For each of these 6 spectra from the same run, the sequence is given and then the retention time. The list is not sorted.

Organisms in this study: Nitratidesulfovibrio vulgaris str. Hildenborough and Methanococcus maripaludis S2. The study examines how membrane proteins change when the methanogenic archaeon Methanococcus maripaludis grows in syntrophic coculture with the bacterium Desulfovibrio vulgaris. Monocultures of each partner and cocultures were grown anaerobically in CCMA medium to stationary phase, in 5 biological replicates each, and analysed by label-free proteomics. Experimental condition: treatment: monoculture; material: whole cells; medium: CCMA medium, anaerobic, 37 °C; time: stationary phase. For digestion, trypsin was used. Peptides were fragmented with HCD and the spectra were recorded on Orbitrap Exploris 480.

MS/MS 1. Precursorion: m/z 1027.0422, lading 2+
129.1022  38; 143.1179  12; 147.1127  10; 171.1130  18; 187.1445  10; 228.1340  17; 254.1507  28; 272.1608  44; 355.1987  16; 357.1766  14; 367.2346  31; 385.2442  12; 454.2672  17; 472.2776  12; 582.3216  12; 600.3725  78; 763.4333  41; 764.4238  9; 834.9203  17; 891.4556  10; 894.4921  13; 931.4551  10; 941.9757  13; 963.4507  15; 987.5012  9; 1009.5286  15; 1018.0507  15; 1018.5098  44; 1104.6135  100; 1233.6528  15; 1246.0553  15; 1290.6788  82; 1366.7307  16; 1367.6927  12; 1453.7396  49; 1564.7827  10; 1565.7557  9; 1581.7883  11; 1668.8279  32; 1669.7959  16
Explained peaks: 147.1127 = y1 +K | 600.3725 = y5 | 763.4333 = y6 +Y | 1104.6135 = y9 +PLM | 1233.6528 = y10 +E | 1290.6788 = y11 +G | 1453.7396 = y12 +Y | 1581.7883 = y13 +Q | 1668.8279 = y14 +S | 834.9203 = y14++ | 891.4556 = y15++ +I | 941.9757 = y16++ +T | 171.1130 = b2 +AV | 272.1608 = b3 +T | 385.2442 = b4 +I | 472.2776 = b5 +S | 129.1022 = y1-H2O | 1564.7827 = y13-NH3 | 254.1507 = b3-H2O | 367.2346 = b4-H2O | 454.2672 = b5-H2O | 582.3216 = b6-H2O | 931.4551 = b9-H2O | 143.1179 = a2 | 355.1987 = internal PEK
Call: AVTISQYGEPLMYPEKVK (very strong)
RT: 28.5 min

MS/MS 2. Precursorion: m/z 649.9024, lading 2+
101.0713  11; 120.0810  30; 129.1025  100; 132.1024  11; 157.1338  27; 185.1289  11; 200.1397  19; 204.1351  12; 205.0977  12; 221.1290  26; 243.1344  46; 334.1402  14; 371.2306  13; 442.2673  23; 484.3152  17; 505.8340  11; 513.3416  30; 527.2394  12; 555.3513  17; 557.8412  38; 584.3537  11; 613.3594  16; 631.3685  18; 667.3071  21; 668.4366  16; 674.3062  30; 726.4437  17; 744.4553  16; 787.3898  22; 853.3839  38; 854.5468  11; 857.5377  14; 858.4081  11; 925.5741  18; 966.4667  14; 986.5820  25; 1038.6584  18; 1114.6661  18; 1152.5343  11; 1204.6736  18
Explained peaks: 132.1024 = y1 +L | 631.3685 = y5 | 744.4553 = y6 +L | 857.5377 = y7 +I | 986.5820 = y8 +E | 1114.6661 = y9 +K | 557.8412 = y9++ | 185.1289 = b2 +AL | 442.2673 = b4 +KE | 555.3513 = b5 +I | 668.4366 = b6 +L | 925.5741 = b8 +KE | 1038.6584 = b9 +I | 584.3537 = b10++ +E | 243.1344 = y2-H2O | 613.3594 = y5-H2O | 726.4437 = y6-H2O | 157.1338 = a2 | 371.2306 = internal LKE | 484.3152 = internal LKEI
Call: ALKEILKEIEL (very strong)
Probable co-eluting peptide: FGELWEESFR (2+), giving 205.0977 = b2 | 334.1402 = b3 | 667.3071 = y5 | 853.3839 = y6 | 966.4667 = y7 | 1152.5343 = y9
RT: 36.4 min

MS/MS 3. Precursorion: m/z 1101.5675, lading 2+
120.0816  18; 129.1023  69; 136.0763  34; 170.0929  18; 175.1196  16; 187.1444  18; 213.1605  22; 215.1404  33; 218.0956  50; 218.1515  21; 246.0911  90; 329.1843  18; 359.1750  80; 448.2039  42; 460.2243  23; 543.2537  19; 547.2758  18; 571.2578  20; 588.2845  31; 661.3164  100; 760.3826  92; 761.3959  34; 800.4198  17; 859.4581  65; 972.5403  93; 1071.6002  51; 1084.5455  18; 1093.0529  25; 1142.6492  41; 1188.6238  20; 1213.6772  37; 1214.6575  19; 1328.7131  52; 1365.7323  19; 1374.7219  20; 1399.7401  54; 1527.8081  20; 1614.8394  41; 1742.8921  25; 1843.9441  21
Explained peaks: 218.1515 = y2 +AK | 448.2039 = y4 +DD | 547.2758 = y5 +V | 661.3164 = y6 +N | 760.3826 = y7 +V | 859.4581 = y8 +V | 972.5403 = y9 +L | 1071.6002 = y10 +V | 1142.6492 = y11 +A | 1213.6772 = y12 +A | 1328.7131 = y13 +D | 1399.7401 = y14 +A | 1527.8081 = y15 +Q | 1614.8394 = y16 +S | 1742.8921 = y18 +GA | 1843.9441 = y19 +T | 246.0911 = b2 +NM | 359.1750 = b3 +I | 460.2243 = b4 +T | 588.2845 = b6 +GA | 129.1023 = y1-H2O | 571.2578 = b6-NH3 | 218.0956 = a2 | 1093.0529 = p-NH3++ | 187.1444 = internal IT-CO | 213.1605 = internal VL | 215.1404 = internal IT
Call: NMITGASQADAAVLVVNVDDAK (very strong)
RT: 45.9 min

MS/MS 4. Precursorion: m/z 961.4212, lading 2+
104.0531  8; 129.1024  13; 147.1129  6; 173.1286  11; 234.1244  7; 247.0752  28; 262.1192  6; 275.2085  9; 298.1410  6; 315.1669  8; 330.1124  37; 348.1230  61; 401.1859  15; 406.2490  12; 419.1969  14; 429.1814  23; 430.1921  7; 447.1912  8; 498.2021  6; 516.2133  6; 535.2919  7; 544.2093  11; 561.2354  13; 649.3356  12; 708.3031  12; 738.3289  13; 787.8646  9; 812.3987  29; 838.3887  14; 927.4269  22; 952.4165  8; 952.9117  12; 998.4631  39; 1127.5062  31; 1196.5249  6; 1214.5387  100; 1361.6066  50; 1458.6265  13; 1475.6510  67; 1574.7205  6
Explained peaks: 147.1129 = y1 +K | 275.2085 = y2 +K | 406.2490 = y3 +M | 535.2919 = y4 +E | 649.3356 = y5 +N | 812.3987 = y6 +Y | 927.4269 = y7 +D | 998.4631 = y8 +A | 1127.5062 = y9 +E | 1214.5387 = y10 +S | 1361.6066 = y11 +F | 1475.6510 = y12 +N | 738.3289 = y12++ | 1574.7205 = y13 +V | 787.8646 = y13++ | 838.3887 = y14++ +T | 247.0752 = b2 +MD | 348.1230 = b3 +T | 447.1912 = b4 +V | 561.2354 = b5 +N | 708.3031 = b6 +F | 129.1024 = y1-H2O | 1196.5249 = y10-H2O | 1458.6265 = y12-NH3 | 330.1124 = b3-H2O | 429.1814 = b4-H2O | 544.2093 = b5-NH3 | 419.1969 = a4 | 952.4165 = p-H2O++ | 952.9117 = p-NH3++ | 234.1244 = internal NF-CO | 262.1192 = internal NF | 315.1669 = internal TVN | 430.1921 = internal DTVN | 104.0531 = imm(M)
Call: MDTVNFSEADYNEMKK (very strong)
RT: 24.3 min

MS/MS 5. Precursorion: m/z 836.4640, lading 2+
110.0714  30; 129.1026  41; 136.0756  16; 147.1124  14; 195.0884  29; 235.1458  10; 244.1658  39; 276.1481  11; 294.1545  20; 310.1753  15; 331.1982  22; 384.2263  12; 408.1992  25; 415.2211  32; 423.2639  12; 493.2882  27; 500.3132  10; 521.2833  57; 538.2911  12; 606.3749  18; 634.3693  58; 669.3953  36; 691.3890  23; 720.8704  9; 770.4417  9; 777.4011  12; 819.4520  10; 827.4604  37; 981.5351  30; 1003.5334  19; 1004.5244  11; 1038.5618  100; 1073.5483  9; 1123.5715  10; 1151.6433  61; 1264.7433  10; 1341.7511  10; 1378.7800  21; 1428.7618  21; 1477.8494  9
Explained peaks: 147.1124 = y1 +K | 244.1658 = y2 +P | 331.1982 = y3 +S | 669.3953 = y7 | 770.4417 = y8 +T | 981.5351 = y10 +PN | 1038.5618 = y11 +G | 1151.6433 = y12 +I | 1264.7433 = y13 +I | 1378.7800 = y14 +N | 1477.8494 = y15 +V | 195.0884 = b2 +HG | 294.1545 = b3 +V | 408.1992 = b4 +N | 521.2833 = b5 +I | 634.3693 = b6 +I | 691.3890 = b7 +G | 1003.5334 = b10 +PNT | 1428.7618 = b15 | 129.1026 = y1-H2O | 384.2263 = y4-H2O | 276.1481 = b3-H2O | 493.2882 = a5 | 606.3749 = a6 | 827.4604 = p-H2O++ | 110.0714 = imm(H)
Call: HGVNIIGPNTPGLASPK (very strong)
RT: 22.7 min

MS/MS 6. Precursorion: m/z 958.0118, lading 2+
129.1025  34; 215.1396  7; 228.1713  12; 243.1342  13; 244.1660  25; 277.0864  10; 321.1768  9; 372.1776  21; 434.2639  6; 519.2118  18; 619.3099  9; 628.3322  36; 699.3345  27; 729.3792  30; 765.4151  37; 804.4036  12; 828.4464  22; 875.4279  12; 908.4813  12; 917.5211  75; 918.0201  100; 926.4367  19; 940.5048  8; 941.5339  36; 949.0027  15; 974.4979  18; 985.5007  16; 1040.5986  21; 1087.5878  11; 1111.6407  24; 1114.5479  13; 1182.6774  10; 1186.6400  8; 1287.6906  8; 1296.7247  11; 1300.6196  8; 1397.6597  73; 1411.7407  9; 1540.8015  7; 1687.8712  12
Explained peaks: 244.1660 = y2 +PK | 628.3322 = y6 | 729.3792 = y7 +T | 828.4464 = y8 +V | 941.5339 = y9 +I | 1040.5986 = y10 +V | 1111.6407 = y11 +A | 1182.6774 = y12 +A | 1296.7247 = y13 +N | 1411.7407 = y14 +D | 1540.8015 = y15 +E | 1687.8712 = y16 +F | 908.4813 = y17++ +K | 228.1713 = b2 +VK | 619.3099 = b5 +FED | 875.4279 = b8 +NAA | 974.4979 = b9 +V | 1087.5878 = b10 +I | 1186.6400 = b11 +V | 1287.6906 = b12 +T | 129.1025 = y1-H2O | 949.0027 = p-H2O++
Call: VKFEDNAAVIVTPEGTPK (very strong)
Probable co-eluting peptide: LEEM(ox)PGEEGYPAYLSSK (2+), giving 243.1342 = b2 | 321.1768 = y3 | 372.1776 = b3 | 434.2639 = y4 | 519.2118 = b4 | 765.4151 = y7 | 985.5007 = y9 | 1114.5479 = y10 | 1397.6597 = y13
RT: 25.3 min